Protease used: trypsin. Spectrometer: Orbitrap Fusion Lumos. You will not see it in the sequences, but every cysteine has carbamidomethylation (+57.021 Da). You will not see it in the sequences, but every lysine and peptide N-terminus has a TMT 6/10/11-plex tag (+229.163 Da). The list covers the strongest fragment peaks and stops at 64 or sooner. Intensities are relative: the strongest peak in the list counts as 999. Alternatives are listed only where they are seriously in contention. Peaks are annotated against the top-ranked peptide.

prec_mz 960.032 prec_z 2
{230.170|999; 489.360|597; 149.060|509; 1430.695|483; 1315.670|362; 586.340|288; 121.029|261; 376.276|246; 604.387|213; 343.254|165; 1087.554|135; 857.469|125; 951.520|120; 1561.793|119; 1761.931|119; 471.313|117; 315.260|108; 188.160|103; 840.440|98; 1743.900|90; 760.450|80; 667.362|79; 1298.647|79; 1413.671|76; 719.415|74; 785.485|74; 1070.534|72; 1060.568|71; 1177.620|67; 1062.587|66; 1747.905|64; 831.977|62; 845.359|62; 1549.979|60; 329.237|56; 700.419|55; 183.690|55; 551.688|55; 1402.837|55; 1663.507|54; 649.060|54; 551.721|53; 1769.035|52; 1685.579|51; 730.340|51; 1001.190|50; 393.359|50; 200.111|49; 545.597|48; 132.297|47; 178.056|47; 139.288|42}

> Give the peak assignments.
376.276 y1; 489.360 y2; 604.387 y3; 719.415 y4; 1062.587 y7; 1177.620 y8; 667.362 y9^2; 343.254 b1; 471.313 b2; 586.340 b3; 857.469 b5; 1087.554 b7; 1315.670 b9; 1430.695 b10; 840.440 b5-NH3; 1070.534 b7-NH3; 1298.647 b9-NH3; 1413.671 b10-NH3; 315.260 a1; 951.520 precursor-NH3^2; 230.170 intact tag

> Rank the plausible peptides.
LQDRDTEIDDLK (0.99)

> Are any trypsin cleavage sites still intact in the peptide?
Total missed: 1 (after R4).